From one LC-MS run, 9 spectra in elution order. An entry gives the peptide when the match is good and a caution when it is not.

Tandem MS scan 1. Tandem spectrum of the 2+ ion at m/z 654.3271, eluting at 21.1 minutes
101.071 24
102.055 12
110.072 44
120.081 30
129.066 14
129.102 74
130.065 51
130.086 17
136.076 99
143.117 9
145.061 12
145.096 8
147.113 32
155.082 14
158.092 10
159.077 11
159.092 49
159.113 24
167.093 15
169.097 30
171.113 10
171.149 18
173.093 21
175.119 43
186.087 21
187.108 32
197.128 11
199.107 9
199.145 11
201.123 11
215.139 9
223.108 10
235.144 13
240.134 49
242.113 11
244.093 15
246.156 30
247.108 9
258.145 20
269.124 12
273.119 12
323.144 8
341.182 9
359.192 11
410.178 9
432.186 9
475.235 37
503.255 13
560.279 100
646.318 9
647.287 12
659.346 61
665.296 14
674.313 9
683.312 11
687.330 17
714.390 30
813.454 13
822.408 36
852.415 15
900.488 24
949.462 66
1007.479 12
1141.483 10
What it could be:
1. VSATPGNYELEK: fair, 80%
Labelled peaks:
147.113	y1+
852.415	y7+
949.462	y8+
475.235	y8++
187.108	b2+
258.145	b3+
359.192	b4+
129.102	y1-H2O+
130.086	y1-NH3+
169.097	b2-H2O+
240.134	b3-H2O+
341.182	b4-H2O+
159.113	a2+
269.124	internal-PGN
432.186	internal-PGNY
674.313	internal-PGNYEL
102.055	imm E
136.076	imm Y

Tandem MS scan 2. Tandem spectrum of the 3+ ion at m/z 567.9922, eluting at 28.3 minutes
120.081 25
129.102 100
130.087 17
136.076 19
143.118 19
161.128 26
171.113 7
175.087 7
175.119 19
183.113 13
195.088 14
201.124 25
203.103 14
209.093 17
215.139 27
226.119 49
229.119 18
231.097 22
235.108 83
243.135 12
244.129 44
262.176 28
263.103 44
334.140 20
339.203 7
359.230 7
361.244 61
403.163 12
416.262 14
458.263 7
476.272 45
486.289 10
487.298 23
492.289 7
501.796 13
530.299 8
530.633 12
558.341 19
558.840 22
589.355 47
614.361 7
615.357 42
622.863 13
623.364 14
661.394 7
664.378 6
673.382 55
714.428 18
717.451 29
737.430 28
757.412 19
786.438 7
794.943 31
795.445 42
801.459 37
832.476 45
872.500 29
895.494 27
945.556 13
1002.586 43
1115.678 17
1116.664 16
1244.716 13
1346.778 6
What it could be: none found

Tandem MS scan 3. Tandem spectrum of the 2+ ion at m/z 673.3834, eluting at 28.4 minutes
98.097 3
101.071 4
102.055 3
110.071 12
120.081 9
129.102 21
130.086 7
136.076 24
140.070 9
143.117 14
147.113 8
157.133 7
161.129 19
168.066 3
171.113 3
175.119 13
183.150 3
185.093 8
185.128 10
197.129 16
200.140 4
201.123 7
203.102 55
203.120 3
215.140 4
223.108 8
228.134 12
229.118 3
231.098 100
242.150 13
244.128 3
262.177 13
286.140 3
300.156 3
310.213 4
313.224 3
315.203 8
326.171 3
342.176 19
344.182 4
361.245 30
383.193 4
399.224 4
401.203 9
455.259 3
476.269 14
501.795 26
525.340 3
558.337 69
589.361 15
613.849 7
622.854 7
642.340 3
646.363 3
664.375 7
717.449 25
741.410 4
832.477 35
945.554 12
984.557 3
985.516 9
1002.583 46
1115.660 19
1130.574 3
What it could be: unidentified

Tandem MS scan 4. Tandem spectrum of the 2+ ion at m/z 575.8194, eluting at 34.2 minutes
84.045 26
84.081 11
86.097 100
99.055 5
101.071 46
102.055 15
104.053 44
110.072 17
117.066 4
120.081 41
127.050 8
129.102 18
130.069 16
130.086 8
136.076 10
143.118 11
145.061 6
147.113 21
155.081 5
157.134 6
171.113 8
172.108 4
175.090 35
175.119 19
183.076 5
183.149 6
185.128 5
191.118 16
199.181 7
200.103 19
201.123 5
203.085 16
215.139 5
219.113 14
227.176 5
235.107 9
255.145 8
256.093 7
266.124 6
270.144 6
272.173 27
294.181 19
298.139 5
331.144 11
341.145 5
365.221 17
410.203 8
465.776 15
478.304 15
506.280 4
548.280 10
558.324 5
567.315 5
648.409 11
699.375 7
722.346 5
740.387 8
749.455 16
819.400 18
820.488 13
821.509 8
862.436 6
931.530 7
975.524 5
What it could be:
1. MAQATGILAFK: firm, 99%
Cleavages seen: 8 of 10
Labelled peaks:
147.113	y1+
294.181	y2+
365.221	y3+
478.304	y4+
648.409	y6+
749.455	y7+
820.488	y8+
203.085	b2+
331.144	b3+
129.102	y1-H2O+
130.086	y1-NH3+
931.530	y9-NH3+
465.776	y9-H2O++
175.090	a2+
143.118	internal-GI-CO
157.134	internal-LA-CO
171.113	internal-GI
172.108	internal-AQ-CO
185.128	internal-LA
191.118	internal-AF-CO
199.181	internal-IL-CO
200.103	internal-AQ
219.113	internal-AF
227.176	internal-IL
84.045	imm Q-NH3
84.081	imm K-NH3
86.097	imm L/I
101.071	imm Q
104.053	imm M
120.081	imm F

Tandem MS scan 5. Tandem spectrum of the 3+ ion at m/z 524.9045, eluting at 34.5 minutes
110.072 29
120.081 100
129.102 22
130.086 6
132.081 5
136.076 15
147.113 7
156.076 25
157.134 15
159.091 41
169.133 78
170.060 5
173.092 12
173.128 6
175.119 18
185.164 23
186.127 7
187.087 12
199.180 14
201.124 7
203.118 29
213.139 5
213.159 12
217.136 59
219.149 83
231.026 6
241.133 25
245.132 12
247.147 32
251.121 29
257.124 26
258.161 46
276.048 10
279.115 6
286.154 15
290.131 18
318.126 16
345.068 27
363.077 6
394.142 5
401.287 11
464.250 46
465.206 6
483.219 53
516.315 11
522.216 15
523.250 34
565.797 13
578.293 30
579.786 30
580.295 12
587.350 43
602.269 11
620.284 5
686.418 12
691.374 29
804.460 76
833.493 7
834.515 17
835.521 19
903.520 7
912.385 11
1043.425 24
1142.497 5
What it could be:
1. IMWVMYEHPETH: firm, 99%
Cleavages seen: 8 of 11
Labelled peaks:
156.076	y1+
257.124	y2+
483.219	y4+
620.284	y5+
912.385	y7+
1043.425	y8+
522.216	y8++
1142.497	y9+
245.132	b2+
465.206	y4-H2O+
602.269	y5-H2O+
217.136	a2+
110.072	imm H
136.076	imm Y
159.091	imm W

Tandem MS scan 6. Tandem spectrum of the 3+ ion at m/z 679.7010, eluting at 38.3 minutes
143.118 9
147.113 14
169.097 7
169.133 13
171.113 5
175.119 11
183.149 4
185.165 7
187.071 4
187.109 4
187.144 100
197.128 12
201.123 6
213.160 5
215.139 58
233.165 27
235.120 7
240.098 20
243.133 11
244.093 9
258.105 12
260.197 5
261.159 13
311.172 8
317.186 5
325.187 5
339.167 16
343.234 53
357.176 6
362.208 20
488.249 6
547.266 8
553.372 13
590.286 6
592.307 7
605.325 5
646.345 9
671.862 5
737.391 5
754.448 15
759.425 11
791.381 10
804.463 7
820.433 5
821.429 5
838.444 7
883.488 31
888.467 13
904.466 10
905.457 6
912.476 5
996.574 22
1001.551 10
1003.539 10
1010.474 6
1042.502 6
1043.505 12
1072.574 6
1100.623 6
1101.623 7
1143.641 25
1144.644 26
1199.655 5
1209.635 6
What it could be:
1. PAIGVGAGNTPVVIDETADIK: good, 90%
Cleavages seen: 8 of 20
Labelled peaks:
147.113	y1+
260.197	y2+
791.381	y7+
904.466	y8+
1003.539	y9+
1199.655	y11+
169.097	b2+
737.391	b9+
838.444	b10+
820.433	b10-H2O+
821.429	b10-H2O+ iso1

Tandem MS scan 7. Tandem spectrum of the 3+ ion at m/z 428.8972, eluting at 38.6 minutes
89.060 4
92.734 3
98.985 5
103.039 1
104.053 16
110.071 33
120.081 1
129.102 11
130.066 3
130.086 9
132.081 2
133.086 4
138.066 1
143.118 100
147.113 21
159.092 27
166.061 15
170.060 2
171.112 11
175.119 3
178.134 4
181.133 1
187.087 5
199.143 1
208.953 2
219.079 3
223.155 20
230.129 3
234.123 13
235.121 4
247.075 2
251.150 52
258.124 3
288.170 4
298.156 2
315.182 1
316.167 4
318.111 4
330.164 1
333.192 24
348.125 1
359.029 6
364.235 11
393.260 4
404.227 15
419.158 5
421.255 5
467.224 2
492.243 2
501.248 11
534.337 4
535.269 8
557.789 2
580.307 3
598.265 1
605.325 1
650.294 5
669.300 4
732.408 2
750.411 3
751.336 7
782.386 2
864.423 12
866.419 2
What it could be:
1. GLLHITDMAWK: firm, 99%
Cleavages seen: 9 of 10
Labelled peaks:
147.113	y1+
333.192	y2+
404.227	y3+
535.269	y4+
650.294	y5+
751.336	y6+
864.423	y7+
501.248	y8++
557.789	y9++
171.112	b2+
421.255	b4+
534.337	b5+
750.411	b7+
129.102	y1-H2O+
130.086	y1-NH3+
315.182	y2-H2O+
316.167	y2-NH3+
492.243	y8-H2O++
605.325	y10-H2O++
732.408	b7-H2O+
143.118	a2+
393.260	a4+
219.079	internal-DM-CO
223.155	internal-LH-CO
230.129	internal-AW-CO
247.075	internal-DM
251.150	internal-LH
258.124	internal-AW
318.111	internal-DMA
330.164	internal-ITD
364.235	internal-LLH
419.158	internal-TDMA
467.224	internal-HITD
104.053	imm M
110.071	imm H
159.092	imm W

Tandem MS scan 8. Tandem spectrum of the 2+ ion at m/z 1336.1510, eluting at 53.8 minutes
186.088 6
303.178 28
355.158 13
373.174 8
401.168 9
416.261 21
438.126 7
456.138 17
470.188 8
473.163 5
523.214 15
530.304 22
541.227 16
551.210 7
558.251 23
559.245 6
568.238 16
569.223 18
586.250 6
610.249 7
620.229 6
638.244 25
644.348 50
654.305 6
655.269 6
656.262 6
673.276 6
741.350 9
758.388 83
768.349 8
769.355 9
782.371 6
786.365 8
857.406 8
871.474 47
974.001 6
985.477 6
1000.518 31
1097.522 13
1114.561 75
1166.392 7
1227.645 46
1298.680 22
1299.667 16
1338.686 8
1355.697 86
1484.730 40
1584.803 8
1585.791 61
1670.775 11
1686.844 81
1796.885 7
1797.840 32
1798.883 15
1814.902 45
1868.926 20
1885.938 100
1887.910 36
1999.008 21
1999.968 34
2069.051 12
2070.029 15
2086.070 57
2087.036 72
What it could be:
1. NAN(deam)DGISIAQTTEGALNEINNNLQR: good, 90%
Cleavages seen: 20 of 24
Labelled peaks:
303.178	y2+
416.261	y3+
530.304	y4+
644.348	y5+
758.388	y6+
871.474	y7+
1000.518	y8+
1114.561	y9+
1227.645	y10+
1298.680	y11+
1355.697	y12+
1484.730	y13+
1585.791	y14+
1686.844	y15+
1814.902	y16+
1885.938	y17+
1999.008	y18+
2086.070	y19+
186.088	b2+
473.163	b5+
586.250	b6+
673.276	b7+
786.365	b8+
857.406	b9+
1097.522	y9-NH3+
1338.686	y12-NH3+
1796.885	y16-H2O+
1868.926	y17-NH3+
2069.051	y19-NH3+
456.138	b5-NH3+
568.238	b6-H2O+
569.223	b6-NH3+
655.269	b7-H2O+
768.349	b8-H2O+
558.251	a6+
373.174	internal-DGIS
401.168	internal-N(deam)DGI

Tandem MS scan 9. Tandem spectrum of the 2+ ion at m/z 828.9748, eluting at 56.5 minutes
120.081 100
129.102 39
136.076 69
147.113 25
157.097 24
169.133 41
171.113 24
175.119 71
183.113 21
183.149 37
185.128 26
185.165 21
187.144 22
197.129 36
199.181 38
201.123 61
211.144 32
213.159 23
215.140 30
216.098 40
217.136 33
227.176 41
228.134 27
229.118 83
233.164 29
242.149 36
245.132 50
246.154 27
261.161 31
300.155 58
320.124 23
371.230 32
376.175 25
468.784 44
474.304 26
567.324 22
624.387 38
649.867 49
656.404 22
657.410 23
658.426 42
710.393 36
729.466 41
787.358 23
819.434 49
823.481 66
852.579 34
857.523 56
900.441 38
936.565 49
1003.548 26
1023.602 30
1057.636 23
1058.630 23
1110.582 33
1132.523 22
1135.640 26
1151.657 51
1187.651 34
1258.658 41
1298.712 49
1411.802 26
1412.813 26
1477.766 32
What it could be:
1. GATGRPVALLSQFLLN: good, 85%
Cleavages seen: 7 of 15
Labelled peaks:
710.393	b8+
823.481	b9+
936.565	b10+
468.784	b10++
1023.602	b11+
1151.657	b12+
1298.712	b13+
649.867	b13++
1411.802	b14+
228.134	y2-H2O+
229.118	y2-NH3+
567.324	b12-H2O++
120.081	imm F
1412.813	b14+ iso1

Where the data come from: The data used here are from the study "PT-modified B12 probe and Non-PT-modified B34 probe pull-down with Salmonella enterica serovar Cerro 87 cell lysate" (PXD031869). Derived from Salmonella enterica subsp. enterica serovar Cerro. Sample conditions: strain: Cerro 87; material: cell lysate pull-down; medium: LB; treatment: PT-modified DNA probe B12 pull-down. Protease: trypsin. Note that the instrument was Q Exactive.